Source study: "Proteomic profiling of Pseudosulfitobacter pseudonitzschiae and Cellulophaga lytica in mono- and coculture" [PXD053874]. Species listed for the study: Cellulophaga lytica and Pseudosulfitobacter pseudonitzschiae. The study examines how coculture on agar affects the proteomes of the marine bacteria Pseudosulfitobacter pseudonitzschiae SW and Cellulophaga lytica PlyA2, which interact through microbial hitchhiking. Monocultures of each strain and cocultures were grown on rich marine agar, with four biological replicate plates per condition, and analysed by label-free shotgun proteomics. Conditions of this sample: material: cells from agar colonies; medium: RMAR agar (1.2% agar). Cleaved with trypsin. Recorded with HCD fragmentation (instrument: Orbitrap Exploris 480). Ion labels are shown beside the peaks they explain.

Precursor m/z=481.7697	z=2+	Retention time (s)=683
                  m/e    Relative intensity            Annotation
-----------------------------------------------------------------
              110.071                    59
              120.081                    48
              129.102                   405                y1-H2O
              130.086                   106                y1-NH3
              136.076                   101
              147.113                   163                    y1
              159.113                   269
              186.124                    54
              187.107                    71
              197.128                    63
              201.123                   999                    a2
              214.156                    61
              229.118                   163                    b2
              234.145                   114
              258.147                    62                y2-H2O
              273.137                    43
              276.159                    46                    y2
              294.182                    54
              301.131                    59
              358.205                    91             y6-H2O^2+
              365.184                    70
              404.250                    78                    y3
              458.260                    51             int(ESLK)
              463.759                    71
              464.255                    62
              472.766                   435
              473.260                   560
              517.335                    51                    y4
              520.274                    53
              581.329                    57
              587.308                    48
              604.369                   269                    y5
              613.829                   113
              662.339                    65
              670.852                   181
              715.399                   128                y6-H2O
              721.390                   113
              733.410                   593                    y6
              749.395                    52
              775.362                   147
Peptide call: DIESLKEK via the M+1 peak - 90%; else QIDKIMSK - 5%
Different peptides fit this precursor.
Modifications: none
Theoretical neutral mass: 960.5128 Da
Precursor neutral mass: 961.525 Da (M+1 peak)